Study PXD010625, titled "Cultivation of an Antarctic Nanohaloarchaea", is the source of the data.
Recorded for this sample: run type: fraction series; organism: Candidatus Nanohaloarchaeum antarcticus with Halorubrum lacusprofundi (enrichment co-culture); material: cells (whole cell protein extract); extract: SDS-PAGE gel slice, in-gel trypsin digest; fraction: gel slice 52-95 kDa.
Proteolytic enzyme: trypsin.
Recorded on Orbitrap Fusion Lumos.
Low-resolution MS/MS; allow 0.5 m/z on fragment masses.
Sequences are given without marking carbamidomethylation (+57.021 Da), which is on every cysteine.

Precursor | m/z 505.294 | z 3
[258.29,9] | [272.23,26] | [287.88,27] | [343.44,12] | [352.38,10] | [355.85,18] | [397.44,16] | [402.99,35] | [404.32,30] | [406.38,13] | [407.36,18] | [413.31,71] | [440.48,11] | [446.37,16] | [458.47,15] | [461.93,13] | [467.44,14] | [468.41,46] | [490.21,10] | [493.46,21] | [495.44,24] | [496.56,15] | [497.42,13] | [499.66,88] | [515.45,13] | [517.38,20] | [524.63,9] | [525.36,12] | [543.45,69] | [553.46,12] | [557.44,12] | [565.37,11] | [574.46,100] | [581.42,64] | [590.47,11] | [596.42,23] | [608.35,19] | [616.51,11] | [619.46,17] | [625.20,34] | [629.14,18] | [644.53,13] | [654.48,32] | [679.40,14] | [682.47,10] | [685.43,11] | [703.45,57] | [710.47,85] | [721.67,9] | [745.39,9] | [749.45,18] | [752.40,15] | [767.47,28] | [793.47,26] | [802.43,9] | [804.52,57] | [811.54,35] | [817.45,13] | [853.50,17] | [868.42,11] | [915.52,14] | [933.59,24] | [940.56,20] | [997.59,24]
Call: TRPILETEGLTKR
Reliability: near certain, 99%
PTMs: none | Chemical formula: C65H116N20O21 | Calculated mass: 1512.8624 Da | Bond coverage: 8 of 12 | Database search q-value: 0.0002 | Neutral mass: 1512.860 Da | Order not shown by the fragments: T1-R2, P3-I4, T11-R13
Assigned peaks: y3 (404.32); y4 (517.38); y5 (574.46); y5^2+ (287.88); y6 (703.45); y6^2+ (352.38); y7 (804.52); y7^2+ (402.99); y8 (933.59); y8^2+ (467.44); y11^2+ (629.14); b2 (258.29); b4 (468.41); b5 (581.42); b6 (710.47); b6^2+ (355.85); b7 (811.54); b7^2+ (406.38); b8 (940.56); b9 (997.59); y5-NH3 (557.44); b7-H2O (793.47); b7-H2O^2+ (397.44); b8-H2O^2+ (461.93); a5 (553.46)